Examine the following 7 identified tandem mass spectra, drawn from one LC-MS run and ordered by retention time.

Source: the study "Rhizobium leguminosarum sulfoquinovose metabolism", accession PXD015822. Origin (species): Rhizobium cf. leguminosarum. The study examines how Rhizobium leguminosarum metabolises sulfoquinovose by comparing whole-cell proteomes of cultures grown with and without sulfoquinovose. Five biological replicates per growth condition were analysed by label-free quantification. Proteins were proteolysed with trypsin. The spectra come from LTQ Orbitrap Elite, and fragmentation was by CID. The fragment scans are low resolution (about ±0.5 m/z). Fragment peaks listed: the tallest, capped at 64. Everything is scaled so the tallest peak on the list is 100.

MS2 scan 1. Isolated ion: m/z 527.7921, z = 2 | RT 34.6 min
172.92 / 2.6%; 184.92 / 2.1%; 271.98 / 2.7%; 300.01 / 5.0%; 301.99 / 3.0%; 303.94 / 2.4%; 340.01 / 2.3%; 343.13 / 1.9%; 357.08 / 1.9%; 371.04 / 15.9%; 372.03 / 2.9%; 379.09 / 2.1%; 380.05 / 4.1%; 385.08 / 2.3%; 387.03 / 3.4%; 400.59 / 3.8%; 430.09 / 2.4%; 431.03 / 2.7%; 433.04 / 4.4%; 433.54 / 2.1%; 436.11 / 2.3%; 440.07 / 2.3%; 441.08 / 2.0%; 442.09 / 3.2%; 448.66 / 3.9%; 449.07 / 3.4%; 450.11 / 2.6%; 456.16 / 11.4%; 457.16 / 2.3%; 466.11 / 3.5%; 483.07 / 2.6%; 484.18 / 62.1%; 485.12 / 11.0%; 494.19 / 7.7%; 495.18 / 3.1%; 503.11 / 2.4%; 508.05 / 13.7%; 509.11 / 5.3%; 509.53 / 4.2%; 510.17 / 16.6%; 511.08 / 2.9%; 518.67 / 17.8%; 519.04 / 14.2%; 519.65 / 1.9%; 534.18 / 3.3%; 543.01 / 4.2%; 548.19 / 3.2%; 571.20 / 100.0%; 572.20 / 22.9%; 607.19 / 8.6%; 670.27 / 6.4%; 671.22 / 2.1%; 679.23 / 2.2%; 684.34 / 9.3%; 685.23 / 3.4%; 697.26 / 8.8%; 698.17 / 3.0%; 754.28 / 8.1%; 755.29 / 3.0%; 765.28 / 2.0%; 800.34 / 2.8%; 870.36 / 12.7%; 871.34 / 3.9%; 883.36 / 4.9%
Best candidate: ALDAIPPETK (90%)
Molecular formula: C47H79N11O16
Theoretical neutral mass: 1053.5706 Da
Explained intensity: 59%
Peak assignments:
- y5, 571.20
- y6, 684.34
- y8, 870.36
- b3, 300.01
- b4, 371.04
- b5, 484.18
- b5-H2O, 466.11
- a3, 271.98
- a4, 343.13
- y4-H2O or a5, 456.16
- p-H2O²⁺, 518.67
- b4+i, 372.03
- b5+i, 485.12
- y5+i, 572.20
- y6+i, 685.23
- y8+i, 871.34

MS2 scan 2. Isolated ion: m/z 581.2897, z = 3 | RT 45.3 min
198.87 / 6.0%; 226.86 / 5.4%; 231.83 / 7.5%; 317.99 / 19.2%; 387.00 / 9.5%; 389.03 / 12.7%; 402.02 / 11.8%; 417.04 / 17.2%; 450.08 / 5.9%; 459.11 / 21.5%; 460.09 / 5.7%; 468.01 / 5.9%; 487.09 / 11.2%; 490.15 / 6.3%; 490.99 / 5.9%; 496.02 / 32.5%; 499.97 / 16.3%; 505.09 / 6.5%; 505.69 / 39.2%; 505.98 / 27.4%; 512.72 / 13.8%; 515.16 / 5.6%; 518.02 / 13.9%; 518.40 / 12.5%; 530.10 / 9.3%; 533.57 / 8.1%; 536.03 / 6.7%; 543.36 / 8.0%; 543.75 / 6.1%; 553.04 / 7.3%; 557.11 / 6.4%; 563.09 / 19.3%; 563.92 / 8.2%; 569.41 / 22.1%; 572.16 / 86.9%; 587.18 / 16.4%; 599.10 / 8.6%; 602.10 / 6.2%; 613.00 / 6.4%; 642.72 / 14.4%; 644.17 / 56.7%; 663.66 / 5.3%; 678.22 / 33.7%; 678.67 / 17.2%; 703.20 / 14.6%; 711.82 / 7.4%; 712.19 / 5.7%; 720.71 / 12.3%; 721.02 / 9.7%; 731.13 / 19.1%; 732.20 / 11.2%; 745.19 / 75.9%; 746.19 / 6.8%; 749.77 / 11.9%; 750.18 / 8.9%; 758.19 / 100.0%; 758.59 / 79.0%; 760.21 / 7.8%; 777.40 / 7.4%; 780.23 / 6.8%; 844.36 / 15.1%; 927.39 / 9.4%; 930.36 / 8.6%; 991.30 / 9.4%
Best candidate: LLC[+57.0215]ASPDYLAAHGEPK (85%); or none of these (15%)
Molecular formula: C77H120N20O24S
Theoretical neutral mass: 1740.8505 Da
Explained intensity: 15%
Peak assignments:
- y12²⁺, 642.72
- y13²⁺, 678.22
- y14²⁺, 758.19
- b10²⁺, 553.04
- b14²⁺, 750.18

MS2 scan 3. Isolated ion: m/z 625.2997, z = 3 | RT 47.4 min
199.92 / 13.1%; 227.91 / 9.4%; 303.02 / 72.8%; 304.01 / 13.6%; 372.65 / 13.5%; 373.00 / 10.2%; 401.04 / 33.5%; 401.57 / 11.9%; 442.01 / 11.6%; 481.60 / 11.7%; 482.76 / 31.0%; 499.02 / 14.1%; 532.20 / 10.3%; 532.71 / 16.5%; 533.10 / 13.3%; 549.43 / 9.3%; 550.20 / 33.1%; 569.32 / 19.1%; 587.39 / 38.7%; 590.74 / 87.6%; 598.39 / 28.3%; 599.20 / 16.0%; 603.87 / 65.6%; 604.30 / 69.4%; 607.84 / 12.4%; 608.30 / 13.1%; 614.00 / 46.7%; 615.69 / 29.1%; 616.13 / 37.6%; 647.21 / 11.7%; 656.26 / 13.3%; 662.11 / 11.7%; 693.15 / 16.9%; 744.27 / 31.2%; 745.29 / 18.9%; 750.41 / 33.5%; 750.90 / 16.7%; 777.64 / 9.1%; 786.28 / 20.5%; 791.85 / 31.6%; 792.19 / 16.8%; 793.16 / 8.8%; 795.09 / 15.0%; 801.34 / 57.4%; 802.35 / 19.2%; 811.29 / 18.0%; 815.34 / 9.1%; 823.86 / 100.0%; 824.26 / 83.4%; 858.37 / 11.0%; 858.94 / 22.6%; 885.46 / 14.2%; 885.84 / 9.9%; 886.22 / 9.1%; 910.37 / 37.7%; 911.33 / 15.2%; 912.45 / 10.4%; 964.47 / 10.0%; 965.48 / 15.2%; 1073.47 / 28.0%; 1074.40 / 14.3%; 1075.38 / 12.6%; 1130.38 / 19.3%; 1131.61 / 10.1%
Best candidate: NLM[+15.9949]DHIAVYGPDNDKR (99%)
Molecular formula: C79H124N24O27S
Theoretical neutral mass: 1872.8788 Da
Explained intensity: 42%
Peak assignments:
- y2, 303.02
- y4, 532.20
- y5, 647.21
- y6, 744.27
- y6²⁺, 372.65
- y7, 801.34
- y8, 964.47
- y8²⁺, 482.76
- y9²⁺, 532.71
- y13²⁺, 750.41
- y14²⁺, 823.86
- y15³⁺, 587.39
- b7, 811.29
- b8, 910.37
- b9, 1073.47
- b10, 1130.38
- b11²⁺, 614.00
- b14²⁺, 786.28
- y6+i, 745.29
- y7+i, 802.35
- b8+i, 911.33
- b9+i, 1074.40

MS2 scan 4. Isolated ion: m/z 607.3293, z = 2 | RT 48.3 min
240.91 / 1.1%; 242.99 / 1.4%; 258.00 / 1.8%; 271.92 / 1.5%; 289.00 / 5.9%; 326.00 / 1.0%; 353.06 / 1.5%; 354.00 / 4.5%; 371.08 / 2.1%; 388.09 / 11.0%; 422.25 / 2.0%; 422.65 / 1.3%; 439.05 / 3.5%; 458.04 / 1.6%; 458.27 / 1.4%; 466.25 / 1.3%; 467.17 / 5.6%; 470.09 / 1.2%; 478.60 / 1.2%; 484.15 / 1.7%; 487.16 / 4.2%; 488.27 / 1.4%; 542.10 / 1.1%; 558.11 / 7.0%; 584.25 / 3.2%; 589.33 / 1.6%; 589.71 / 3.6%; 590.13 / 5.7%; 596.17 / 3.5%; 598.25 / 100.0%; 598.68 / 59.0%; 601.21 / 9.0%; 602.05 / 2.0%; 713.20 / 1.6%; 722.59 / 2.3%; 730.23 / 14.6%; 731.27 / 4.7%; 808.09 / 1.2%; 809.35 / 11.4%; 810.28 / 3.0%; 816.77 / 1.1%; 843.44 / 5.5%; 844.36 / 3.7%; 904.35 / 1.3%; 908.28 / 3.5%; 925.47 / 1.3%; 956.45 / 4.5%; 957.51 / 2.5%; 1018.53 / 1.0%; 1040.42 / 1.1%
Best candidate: QELLENVVNR (99%)
Molecular formula: C51H88N16O18
Theoretical neutral mass: 1212.6463 Da
Explained intensity: 65%
Peak assignments:
- y2, 289.00
- y3, 388.09
- y4, 487.16
- y5, 601.21
- y6, 730.23
- y7, 843.44
- y7²⁺, 422.25
- y8, 956.45
- y5-NH3, 584.25
- b3-NH3, 354.00
- b4-NH3, 467.17
- b5-NH3, 596.17
- b7-NH3, 809.35
- b8-NH3, 908.28
- p-H2O²⁺, 598.25
- y4+i, 488.27
- y5+i, 602.05
- y6+i, 731.27
- b7-NH3+i, 810.28
- y7+i, 844.36
- y8+i, 957.51

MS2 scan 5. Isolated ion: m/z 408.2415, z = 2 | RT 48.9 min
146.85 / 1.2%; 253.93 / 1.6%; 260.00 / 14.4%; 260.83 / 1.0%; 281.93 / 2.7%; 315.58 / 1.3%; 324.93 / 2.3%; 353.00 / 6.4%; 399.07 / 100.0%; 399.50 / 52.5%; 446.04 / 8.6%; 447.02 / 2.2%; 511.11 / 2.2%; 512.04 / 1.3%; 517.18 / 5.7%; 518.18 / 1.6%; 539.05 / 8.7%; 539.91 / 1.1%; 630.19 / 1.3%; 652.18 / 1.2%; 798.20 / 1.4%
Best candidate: QGIAWLK (99%)
Molecular formula: C39H62N10O9
Theoretical neutral mass: 814.4701 Da
Explained intensity: 70%
Peak assignments:
- y2, 260.00
- y3, 446.04
- y4, 517.18
- b3-NH3, 281.93
- b4-NH3, 353.00
- b5-NH3, 539.05
- b6-NH3, 652.18
- p-H2O²⁺, 399.07
- y3+i, 447.02
- y4+i, 518.18
- b5-NH3+i, 539.91

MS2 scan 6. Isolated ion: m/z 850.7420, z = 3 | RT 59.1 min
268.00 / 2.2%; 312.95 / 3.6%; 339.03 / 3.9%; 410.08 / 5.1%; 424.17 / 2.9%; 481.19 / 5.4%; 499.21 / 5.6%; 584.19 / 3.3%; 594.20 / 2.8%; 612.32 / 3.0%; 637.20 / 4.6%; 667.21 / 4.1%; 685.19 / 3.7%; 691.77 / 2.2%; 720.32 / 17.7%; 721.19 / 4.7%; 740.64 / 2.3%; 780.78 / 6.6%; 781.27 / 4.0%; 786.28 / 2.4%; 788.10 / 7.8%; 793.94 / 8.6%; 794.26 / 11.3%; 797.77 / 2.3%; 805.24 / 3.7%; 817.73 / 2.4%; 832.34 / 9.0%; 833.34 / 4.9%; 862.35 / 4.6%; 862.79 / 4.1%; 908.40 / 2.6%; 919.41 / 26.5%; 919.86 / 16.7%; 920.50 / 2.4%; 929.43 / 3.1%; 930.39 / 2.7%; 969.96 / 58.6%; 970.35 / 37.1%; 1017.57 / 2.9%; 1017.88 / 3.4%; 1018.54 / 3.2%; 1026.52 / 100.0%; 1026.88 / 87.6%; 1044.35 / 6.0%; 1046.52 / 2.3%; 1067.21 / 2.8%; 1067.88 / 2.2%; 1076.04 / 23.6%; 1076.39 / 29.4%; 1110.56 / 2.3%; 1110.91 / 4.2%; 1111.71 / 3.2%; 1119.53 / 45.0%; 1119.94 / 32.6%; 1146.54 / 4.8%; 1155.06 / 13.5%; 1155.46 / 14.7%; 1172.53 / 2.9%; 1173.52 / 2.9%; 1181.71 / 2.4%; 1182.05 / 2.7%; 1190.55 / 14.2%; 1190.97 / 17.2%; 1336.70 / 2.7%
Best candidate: VAAASVITNYGAGMTGNELSHEETK (90%)
Molecular formula: C107H172N30O40S
Theoretical neutral mass: 2549.2068 Da
Explained intensity: 44%
Peak assignments:
- y16²⁺, 862.35
- y17²⁺, 919.41
- y18²⁺, 969.96
- y19²⁺, 1026.52
- y20²⁺, 1076.39
- y21²⁺, 1119.53
- y22²⁺, 1155.46
- y23²⁺, 1190.97
- y23³⁺, 794.26
- b6, 499.21
- b7, 612.32
- b6-H2O, 481.19

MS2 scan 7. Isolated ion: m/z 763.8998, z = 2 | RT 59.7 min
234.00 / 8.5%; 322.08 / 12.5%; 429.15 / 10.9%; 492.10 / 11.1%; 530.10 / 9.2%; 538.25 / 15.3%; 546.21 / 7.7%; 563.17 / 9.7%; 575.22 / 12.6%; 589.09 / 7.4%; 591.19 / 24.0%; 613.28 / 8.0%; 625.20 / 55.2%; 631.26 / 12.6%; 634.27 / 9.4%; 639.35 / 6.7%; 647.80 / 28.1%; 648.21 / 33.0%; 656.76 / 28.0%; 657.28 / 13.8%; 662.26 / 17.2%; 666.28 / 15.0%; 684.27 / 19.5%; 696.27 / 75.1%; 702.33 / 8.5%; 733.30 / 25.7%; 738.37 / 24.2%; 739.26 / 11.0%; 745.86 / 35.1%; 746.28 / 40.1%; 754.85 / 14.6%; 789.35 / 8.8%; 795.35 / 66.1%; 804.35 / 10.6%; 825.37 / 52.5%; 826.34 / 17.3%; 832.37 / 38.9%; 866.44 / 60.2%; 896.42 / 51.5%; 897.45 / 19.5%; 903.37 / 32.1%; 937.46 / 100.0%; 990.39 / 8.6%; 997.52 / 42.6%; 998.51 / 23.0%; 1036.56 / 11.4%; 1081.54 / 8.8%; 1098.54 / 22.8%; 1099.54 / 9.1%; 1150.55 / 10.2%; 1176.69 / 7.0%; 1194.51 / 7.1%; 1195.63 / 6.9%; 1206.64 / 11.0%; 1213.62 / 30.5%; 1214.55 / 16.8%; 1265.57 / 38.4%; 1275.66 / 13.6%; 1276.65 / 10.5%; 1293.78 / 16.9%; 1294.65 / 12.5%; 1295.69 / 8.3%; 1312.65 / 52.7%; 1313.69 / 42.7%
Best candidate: TIVDTTASYELVSK (99%)
Molecular formula: C67H111N15O25
Theoretical neutral mass: 1525.7876 Da
Explained intensity: 41%
Peak assignments:
- y2, 234.00
- y5, 575.22
- y6, 738.37
- y7, 825.37
- y8, 896.42
- y9, 997.52
- y10, 1098.54
- y11, 1213.62
- y12, 1312.65
- y12²⁺, 656.76
- b4, 429.15
- b6, 631.26
- b7, 702.33
- b8, 789.35
- b11, 1194.51
- b12, 1293.78
- b6-H2O, 613.28
- b7-H2O, 684.27
- b11-H2O, 1176.69
- b12-H2O, 1275.66
- b10 or y10-NH3, 1081.54
- p-H2O²⁺, 754.85
- y6+i, 739.26
- y7+i, 826.34
- y8+i, 897.45
- y9+i, 998.51
- y10+i, 1099.54
- y11+i, 1214.55
- b12-H2O+i, 1276.65
- y12+i, 1313.69